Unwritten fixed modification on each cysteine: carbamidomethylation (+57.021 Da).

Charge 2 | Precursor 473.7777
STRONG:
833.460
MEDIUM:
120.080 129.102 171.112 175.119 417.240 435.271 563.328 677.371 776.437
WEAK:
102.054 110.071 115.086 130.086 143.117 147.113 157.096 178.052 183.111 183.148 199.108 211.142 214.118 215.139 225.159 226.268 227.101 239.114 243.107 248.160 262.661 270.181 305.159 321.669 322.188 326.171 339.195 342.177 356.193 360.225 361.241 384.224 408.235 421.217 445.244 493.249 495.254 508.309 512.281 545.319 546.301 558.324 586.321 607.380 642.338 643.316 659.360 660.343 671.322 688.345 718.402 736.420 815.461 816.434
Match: IGVNQLFR [99%]
Modified residues: none
Precursor error: +1.3 ppm
Intensity explained: 76%
Measured neutral mass: 945.541 Da
Peptide ends: one end was not made by the enzyme
Annotated peaks: 833.460 -> y(7), 677.371 -> y(5), 417.240 -> y(7)^2, 776.437 -> y(6), 171.112 -> b(2), 129.102 -> int GV-CO, 175.119 -> y(1), 563.328 -> y(4), 435.271 -> y(3), 120.080 -> imm. F, 322.188 -> y(2), 660.343 -> y(5)-NH3, 816.434 -> y(7)-NH3, 143.117 -> a(2), 243.107 -> int NQ, 356.193 -> int NQL, 214.118 -> int VN, 157.096 -> int GV, 546.301 -> y(4)-NH3, 305.159 -> y(2)-NH3, 270.181 -> b(3), 384.224 -> b(4), 342.177 -> int VNQ, 495.254 -> b(5)-NH3, 545.319 -> y(4)-H2O, 512.281 -> b(5)

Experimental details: Proteins were proteolysed with trypsin. Instrument | Orbitrap Exploris 480.